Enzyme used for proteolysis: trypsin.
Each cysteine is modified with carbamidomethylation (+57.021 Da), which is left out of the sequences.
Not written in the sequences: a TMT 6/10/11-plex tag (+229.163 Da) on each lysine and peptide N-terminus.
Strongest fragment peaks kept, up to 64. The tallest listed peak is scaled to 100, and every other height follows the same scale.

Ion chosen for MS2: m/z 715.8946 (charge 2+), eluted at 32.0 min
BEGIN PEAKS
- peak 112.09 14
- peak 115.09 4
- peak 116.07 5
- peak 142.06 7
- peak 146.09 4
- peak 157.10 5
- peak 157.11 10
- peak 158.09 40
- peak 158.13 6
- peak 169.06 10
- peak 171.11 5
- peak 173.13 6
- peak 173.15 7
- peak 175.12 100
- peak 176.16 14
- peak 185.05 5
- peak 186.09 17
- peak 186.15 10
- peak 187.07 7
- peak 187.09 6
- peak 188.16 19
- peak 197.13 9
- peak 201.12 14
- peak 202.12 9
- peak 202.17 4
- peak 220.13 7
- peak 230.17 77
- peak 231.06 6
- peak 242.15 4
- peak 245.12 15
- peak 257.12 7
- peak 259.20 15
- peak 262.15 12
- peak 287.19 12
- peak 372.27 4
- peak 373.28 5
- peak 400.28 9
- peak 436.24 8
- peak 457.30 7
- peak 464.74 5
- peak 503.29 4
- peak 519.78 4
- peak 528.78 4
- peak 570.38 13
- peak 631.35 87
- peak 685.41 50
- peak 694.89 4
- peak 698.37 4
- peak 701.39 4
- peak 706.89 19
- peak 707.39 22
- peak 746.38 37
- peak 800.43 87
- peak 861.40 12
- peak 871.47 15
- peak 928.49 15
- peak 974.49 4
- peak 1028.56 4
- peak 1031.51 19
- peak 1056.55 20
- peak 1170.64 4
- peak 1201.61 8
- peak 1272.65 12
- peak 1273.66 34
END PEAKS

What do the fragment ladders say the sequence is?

The precursor is at m/z 715.8946, its charge is 2+, and its neutral mass is 1429.775 Da.

From a start of water plus a proton (19.018), the y ions read from the C-terminal end:
y1 175.12: +156.10 = R
y2 262.15: +87.03 = S
y4 503.29: +241.14 = a gap, perhaps L/I + Q
y? 631.35: +128.06 = a gap, perhaps Q, or A + G
y? 746.38: +115.03 = D
y? 861.40: +115.02 = D
y? 974.49: +113.09 = L/I
y? 1031.51: +57.02 = G
Subtract the last y ion from the whole peptide (MH+): 399.27 = a gap, perhaps A + V, or G + L/I, after taking off the terminal +229.16

We read the b series from the N-terminus, starting from a proton (1.007):
b1 287.19: +286.18 = G with the terminal +229.16
b2 400.28: +113.09 = L/I
b3 457.30: +57.02 = G
b4 570.38: +113.08 = L/I
b5 685.41: +115.03 = D
b6 800.43: +115.02 = D
b7 871.47: +71.04 = A
b8 928.49: +57.02 = G
b9 1056.55: +128.06 = Q
Last b ion to MH+ minus water: 356.22 = a gap that this step does not resolve

The complement of y 262.15 lies 113.09 from b 1056.55: L/I

We match the spectrum to GLGLDDAGQISR, calculated mass 1429.773 Da. The steps do not tell L from I, so the letters chosen there are not shown by the ladders.

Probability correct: 0.99
Identified fragments: 175.12 y1 +R, 262.15 y2 +S, 503.29 y4 +QI, 631.35 y6 +AG, 746.38 y7 +D, 861.40 y8 +D, 974.49 y9 +L, 1031.51 y10 +G, 287.19 b1 +G, 400.28 b2 +L, 457.30 b3 +G, 570.38 b4 +L, 685.41 b5 +D, 800.43 b6 +D, 871.47 b7 +A, 928.49 b8 +G, 1056.55 b9 +Q, 157.11 y1-H2O, 158.09 y1-NH3, 245.12 y2-NH3, 259.20 a1, 1028.56 a9, 706.89 parent-H2O²⁺, 707.39 parent-NH3²⁺, 171.11 int. LG, 173.13 int. IS-CO, 186.09 int. GQ, 187.07 int. DA, 201.12 int. IS, 231.06 int. DD, 242.15 int. QI, 257.12 int. AGQ, 112.09 imm. R-NH3, 230.17 intact tag